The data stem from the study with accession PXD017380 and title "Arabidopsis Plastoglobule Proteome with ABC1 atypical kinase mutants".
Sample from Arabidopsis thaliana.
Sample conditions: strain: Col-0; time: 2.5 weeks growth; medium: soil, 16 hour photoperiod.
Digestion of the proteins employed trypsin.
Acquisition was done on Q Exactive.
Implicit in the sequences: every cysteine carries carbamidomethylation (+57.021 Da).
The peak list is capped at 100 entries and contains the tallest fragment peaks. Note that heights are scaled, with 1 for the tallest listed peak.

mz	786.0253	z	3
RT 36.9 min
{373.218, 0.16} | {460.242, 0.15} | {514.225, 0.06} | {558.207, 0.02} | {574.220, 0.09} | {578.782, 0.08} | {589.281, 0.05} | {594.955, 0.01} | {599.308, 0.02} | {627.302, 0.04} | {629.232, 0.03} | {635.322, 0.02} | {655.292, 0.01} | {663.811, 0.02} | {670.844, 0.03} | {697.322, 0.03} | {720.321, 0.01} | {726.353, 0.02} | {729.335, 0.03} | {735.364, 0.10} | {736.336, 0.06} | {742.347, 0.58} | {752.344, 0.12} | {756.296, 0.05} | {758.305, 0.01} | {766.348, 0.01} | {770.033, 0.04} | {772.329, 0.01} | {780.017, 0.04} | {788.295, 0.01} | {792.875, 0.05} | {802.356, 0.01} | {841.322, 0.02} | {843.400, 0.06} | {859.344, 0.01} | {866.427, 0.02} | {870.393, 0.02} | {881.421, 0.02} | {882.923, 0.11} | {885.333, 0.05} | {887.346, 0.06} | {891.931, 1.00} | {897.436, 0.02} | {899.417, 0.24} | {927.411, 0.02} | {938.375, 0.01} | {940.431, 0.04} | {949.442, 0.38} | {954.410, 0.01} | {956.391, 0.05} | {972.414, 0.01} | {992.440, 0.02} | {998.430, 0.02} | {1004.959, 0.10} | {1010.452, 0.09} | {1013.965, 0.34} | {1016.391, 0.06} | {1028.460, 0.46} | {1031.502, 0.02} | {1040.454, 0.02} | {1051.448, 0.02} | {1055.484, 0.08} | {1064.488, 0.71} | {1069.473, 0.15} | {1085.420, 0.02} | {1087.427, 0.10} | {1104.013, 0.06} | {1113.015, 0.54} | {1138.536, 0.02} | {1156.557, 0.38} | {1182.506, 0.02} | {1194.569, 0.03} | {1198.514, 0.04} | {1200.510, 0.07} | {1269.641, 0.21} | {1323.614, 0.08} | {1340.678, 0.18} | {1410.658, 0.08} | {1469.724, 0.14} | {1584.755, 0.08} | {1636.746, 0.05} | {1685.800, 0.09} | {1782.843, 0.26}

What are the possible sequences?
MPTEDPTDEALKEFYESPEK
Confidence: firm

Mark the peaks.
460.242 = y4+, 574.220 = b5+, 578.782 = y9++, 589.281 = y5+, 627.302 = int PTDEAL, 635.322 = y10++, 670.844 = y11++, 720.321 = b13-H2O++, 726.353 = y12-H2O++, 729.335 = b13++, 735.364 = y12++, 742.347 = y19+++, 752.344 = y6+, 772.329 = b7+, 780.017 = p-H2O+++, 792.875 = y13++, 843.400 = y14++, 882.923 = y15-H2O++, 887.346 = b8+, 891.931 = y15++, 899.417 = y7+, 940.431 = y16-H2O++, 949.442 = y16++, 992.440 = b17++, 1004.959 = y17-H2O++, 1010.452 = y8-H2O+, 1013.965 = y17++, 1016.391 = b9+, 1028.460 = y8+, 1055.484 = y18-H2O++, 1064.488 = y18++, 1087.427 = b10+, 1104.013 = y19-H2O++, 1113.015 = y19++, 1138.536 = y9-H2O+, 1156.557 = y9+, 1182.506 = b11-H2O+, 1200.510 = b11+, 1269.641 = y10+, 1340.678 = y11+, 1469.724 = y12+, 1584.755 = y13+, 1685.800 = y14+, 1782.843 = y15+